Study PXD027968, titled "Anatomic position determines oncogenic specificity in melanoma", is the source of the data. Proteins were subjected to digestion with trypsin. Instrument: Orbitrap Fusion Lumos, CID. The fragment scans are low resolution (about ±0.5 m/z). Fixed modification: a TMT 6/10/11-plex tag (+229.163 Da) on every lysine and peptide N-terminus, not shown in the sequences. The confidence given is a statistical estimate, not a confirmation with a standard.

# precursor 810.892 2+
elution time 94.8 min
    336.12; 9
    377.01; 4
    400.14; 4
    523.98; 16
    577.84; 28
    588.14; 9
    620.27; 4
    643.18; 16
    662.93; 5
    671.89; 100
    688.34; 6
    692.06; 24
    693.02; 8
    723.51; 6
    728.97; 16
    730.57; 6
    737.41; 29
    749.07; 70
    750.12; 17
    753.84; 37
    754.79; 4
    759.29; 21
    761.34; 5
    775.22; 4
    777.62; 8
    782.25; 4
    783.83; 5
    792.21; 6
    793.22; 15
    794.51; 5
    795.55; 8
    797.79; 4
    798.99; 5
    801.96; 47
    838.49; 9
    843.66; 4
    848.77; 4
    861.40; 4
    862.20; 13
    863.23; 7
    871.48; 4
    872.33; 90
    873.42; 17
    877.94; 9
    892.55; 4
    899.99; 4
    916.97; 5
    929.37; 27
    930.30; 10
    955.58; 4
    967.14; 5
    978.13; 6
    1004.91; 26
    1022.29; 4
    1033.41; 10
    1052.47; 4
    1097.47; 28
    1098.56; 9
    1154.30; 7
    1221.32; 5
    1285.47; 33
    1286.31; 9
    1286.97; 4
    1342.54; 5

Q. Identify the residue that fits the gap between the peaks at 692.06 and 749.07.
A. Difference 57.01, in line with glycine (G) (residue mass 57.02).

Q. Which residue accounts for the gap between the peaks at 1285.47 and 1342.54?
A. They sit 57.07 apart, and that matches glycine (G) (residue mass 57.02).

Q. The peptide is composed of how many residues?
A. A total of 15 residues.

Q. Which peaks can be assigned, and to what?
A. y(3) +GME 336.12 | y(5) +GM 523.98 | y(7) +PA 692.06 | y(8) +G 749.07 | y(9) +I 862.20 | y(11) +GN 1033.41 | y(13) +GM 1221.32 | b(2) +GI 400.14 | b(4) +GM 588.14 | b(6) +GN 759.29 | b(7) +I 872.33 | b(8) +G 929.37 | b(10) +PA 1097.47 | b(12) +GM 1285.47 | b(13) +G 1342.54 | parent-H2O^2 801.96 | y(7) M+1 693.02 | y(8) M+1 750.12 | y(9) M+1 863.23 | b(7) M+1 873.42 | b(8) M+1 930.30 | b(10) M+1 1098.56 | b(12) M+1 1286.31

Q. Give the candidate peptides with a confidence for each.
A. GIGMGNIGPAGMGME
Est. probability: 99%

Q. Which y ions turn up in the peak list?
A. y3, y5, y7, y8, y9, y11 and y13.

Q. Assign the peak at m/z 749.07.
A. That's y(8) at m/z 749.07, in other words the last 8 residues (GPAGMGME), charge 1+.

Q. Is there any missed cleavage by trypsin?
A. None.

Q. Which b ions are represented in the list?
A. b2, b4, b6, b7, b8, b10, b12 and b13.